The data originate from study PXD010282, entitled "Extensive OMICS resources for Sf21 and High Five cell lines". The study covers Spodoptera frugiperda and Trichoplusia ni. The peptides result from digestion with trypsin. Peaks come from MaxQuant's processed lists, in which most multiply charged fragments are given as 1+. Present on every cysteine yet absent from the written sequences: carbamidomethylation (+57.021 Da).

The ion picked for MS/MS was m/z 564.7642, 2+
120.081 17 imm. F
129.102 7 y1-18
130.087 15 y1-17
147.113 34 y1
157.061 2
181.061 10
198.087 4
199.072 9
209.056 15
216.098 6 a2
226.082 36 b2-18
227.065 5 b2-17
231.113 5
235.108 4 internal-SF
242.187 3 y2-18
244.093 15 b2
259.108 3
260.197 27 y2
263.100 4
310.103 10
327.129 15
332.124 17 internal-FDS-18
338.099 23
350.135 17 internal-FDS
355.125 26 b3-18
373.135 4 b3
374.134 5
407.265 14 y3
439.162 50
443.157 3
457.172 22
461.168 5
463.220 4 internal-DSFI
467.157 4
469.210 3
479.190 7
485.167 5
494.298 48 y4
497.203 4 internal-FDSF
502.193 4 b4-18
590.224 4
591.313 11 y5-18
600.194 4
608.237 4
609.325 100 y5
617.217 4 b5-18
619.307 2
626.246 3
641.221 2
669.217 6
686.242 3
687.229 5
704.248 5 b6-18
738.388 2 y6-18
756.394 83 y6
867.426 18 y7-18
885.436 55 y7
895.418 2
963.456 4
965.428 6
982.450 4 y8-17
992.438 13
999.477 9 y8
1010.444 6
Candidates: {"ENEFDSFIK": 0.99}
PTMs: none
Intensity explained: 69%
Backbone bonds with an ion: 8 of 8
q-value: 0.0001
Order taken from the database: none